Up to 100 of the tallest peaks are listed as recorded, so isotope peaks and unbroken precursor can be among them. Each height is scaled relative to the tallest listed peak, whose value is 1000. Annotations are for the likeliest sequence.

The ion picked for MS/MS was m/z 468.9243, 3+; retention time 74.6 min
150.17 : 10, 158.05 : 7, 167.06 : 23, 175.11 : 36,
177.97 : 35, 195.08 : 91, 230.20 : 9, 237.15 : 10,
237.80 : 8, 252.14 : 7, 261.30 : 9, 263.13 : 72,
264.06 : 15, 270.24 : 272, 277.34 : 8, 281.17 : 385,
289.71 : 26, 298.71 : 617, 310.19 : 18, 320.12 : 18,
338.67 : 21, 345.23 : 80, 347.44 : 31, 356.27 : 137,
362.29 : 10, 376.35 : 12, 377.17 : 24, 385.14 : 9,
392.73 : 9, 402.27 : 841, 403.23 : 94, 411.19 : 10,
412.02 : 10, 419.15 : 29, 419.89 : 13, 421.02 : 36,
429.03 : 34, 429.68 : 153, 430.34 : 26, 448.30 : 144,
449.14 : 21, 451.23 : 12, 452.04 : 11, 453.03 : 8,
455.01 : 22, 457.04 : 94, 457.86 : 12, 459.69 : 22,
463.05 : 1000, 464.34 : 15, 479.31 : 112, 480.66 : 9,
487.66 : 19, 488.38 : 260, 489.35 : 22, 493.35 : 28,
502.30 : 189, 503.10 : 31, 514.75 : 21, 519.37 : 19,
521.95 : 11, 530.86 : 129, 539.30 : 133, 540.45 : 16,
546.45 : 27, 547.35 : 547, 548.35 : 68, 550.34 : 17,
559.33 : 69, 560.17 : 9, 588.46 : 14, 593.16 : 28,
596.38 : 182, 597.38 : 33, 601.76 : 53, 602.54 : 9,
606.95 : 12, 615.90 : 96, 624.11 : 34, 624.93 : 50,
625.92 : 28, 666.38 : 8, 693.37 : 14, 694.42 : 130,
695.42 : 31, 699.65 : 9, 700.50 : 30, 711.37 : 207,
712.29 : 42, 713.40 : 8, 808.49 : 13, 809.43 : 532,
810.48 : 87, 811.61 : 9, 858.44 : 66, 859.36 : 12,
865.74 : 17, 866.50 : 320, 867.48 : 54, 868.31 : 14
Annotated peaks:
175.11  y1 +R
345.23  y3 +GI
402.27  y4 +G
539.30  y5 +H
596.38  y6 +G
298.71  y6++
711.37  y7 +D
356.27  y7++
858.44  y8 +F
429.68  y8++
479.31  y9++ +V
514.75  y10++ +A
377.17  b1 +(tmt)-F
448.30  b2 +A
547.35  b3 +V
694.42  b4 +F
809.43  b5 +D
866.50  b6 +G
502.30  b7++ +H
530.86  b8++ +G
559.33  b9++ +G
615.90  b10++ +I
270.24  y5++ or y2-H2O
463.05  precursor-H2O+++
403.23  y4 isotope
449.14  b2 isotope
540.45  y5 isotope
548.35  b3 isotope
597.38  y6 isotope
695.42  b4 isotope
712.29  y7 isotope
810.48  b5 isotope
859.36  y8 isotope
867.48  b6 isotope
Peptide: (tmt)-FAVFDGHGGIR
Confidence in the match: almost certain
Modified residues: a TMT 6/10/11-plex tag on the N-terminus; Formula: C62[13C]4H98N17[15N]O16; Precursor mass error: -0.1 ppm; Intensity explained: 76%; Cleavages seen: 10 of 10; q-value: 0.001; Protein: Integrin-linked kinase-associated serine/threonine phosphatase 2C (ILKAP, Q9H0C8); Protein positions: 148-158; Peptide ends: one end was not made by the enzyme

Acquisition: The sample derives from Homo sapiens. Sample details: fraction: 18. Proteins were cut into peptides with trypsin. MS2 spectra: CID, acquired on Orbitrap Fusion Lumos. Low-resolution MS/MS; allow 0.5 m/z on fragment masses.